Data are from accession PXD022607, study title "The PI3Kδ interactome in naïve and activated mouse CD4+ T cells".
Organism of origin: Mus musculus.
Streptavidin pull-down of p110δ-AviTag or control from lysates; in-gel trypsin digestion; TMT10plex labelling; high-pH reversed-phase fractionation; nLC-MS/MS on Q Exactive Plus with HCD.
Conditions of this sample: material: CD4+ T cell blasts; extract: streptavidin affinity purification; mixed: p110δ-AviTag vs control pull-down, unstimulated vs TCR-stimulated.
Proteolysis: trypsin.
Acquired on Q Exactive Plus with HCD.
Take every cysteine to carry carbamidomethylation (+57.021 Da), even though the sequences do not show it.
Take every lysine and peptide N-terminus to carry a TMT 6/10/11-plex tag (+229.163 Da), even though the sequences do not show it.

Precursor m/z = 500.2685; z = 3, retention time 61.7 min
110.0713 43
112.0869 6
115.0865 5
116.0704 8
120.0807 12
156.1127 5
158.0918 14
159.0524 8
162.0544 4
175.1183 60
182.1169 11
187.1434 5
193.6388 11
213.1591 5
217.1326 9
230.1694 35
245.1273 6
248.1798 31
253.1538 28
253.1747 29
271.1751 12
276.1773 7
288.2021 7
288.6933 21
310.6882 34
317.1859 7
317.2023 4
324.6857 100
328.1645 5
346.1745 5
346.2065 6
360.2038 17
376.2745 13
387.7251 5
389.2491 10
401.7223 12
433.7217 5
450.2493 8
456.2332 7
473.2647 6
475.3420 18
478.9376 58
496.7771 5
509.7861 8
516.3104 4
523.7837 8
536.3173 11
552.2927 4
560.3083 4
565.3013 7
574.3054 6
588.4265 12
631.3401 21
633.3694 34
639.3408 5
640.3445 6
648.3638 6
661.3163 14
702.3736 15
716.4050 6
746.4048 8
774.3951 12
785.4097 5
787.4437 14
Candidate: RFDAM[Oxidation]PFTLR
P(correct): 0.99
Theoretical neutral mass: 1497.7965 Da; Share of listed intensity explained: 52%; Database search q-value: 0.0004; Protein: Proliferation-associated protein 2G4 (Pa2g4, P50580); Location: 272-281; Protein's organism: Mus musculus; Precursor neutral mass: 1497.784 Da; Stretches of unproven order: F2-D3
Annotated peaks: 112.0869 imm R-NH3 | 120.0807 imm F | 158.0918 y1-NH3+ | 175.1183 y1+ | 193.6388 b1++ | 230.1694 intact tag | 271.1751 y2-NH3+ | 288.2021 y2+ | 317.1859 y5++ | 324.6857 b3++ | 328.1645 int(PFT-H2O) | 346.1745 int(PFT) | 360.2038 b4++ | 389.2491 y3+ | 433.7217 b5++ | 478.9376 precursor-CH4SO+++ | 516.3104 b2-NH3+ | 536.3173 y4+ | 631.3401 b3-NH3+ | 633.3694 y5+ | 648.3638 b3+ | 702.3736 b4-NH3+ | 716.4050 y6-CH4SO+ | 787.4437 y7-CH4SO+